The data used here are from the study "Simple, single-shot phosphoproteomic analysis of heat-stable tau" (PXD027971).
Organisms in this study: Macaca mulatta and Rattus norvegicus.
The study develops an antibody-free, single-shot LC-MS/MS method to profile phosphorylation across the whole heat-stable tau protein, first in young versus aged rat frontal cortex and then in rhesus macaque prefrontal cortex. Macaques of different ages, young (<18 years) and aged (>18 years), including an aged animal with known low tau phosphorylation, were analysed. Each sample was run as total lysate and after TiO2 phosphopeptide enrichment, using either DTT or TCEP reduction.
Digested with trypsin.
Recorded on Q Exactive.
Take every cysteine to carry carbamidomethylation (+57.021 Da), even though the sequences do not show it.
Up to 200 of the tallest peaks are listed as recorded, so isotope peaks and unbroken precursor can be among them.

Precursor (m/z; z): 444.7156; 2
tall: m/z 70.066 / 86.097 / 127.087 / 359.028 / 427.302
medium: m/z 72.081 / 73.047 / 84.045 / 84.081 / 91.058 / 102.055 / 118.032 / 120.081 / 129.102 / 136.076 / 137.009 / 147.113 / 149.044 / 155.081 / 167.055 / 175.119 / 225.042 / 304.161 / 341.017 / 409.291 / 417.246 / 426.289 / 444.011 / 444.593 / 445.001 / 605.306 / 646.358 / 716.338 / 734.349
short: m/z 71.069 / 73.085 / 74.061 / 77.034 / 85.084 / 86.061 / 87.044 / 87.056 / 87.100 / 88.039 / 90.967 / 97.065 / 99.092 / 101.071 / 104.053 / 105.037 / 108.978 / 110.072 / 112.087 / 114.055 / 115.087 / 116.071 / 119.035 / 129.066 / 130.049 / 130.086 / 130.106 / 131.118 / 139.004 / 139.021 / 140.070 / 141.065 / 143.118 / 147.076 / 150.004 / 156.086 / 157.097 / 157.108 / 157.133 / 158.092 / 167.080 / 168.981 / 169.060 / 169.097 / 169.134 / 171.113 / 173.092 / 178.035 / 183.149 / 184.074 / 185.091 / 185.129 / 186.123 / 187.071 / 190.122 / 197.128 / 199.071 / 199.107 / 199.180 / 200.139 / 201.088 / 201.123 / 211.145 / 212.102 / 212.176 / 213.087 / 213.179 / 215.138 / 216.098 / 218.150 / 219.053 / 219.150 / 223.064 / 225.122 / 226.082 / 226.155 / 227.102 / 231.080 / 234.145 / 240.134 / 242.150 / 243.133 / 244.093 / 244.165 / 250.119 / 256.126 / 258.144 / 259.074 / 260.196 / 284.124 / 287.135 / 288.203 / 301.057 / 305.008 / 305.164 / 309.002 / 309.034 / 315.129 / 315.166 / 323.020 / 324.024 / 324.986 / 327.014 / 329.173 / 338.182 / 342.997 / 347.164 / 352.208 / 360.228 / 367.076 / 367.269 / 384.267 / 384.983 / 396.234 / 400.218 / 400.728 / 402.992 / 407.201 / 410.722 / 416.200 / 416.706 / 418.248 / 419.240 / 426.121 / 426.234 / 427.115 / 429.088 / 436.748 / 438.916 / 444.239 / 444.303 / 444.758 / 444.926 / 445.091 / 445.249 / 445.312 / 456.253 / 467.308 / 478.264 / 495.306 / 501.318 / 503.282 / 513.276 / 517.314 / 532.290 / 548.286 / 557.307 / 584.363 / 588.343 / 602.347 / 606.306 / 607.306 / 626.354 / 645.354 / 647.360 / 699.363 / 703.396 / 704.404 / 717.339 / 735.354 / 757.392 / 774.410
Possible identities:
  GPEGMLER - 99%
Formula: C36H61N11O13S
Calculated monoisotopic mass: 887.4171 Da
Mass error: -0.5 ppm
Intensity explained: 29%
Bonds covered: 7 of 7
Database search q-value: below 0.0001
Neutral mass: 887.417 Da
Peak identities: 70.07 is Imm-P; 71.07 is Imm-P iso1; 84.05 is Imm-E-H2O; 86.10 is Imm-L/I; 87.10 is Imm-L/I iso1; 102.06 is Imm-E; 104.05 is Imm-M; 112.09 is Imm-R-NH3; 127.09 is a2+; 155.08 is b2+; 156.09 is b2+ iso1; 157.11 is y1-H2O+; 158.09 is y1-NH3+; 175.12 is y1+; 256.13 is a3+; 284.12 is b3+; 287.14 is y2-NH3+; 304.16 is y2+; 305.16 is y2+ iso1; 400.22 is y3-NH3+; 407.20 is y7-H2O++; 416.20 is y7++; 417.25 is y3+; 418.25 is y3+ iso1; 548.29 is y4+; 605.31 is y5+; 606.31 is y5+ iso1; 607.31 is y5+ iso2; 716.34 is y6-H2O+; 717.34 is y6-H2O+ iso1; 734.35 is y6+; 735.35 is y6+ iso1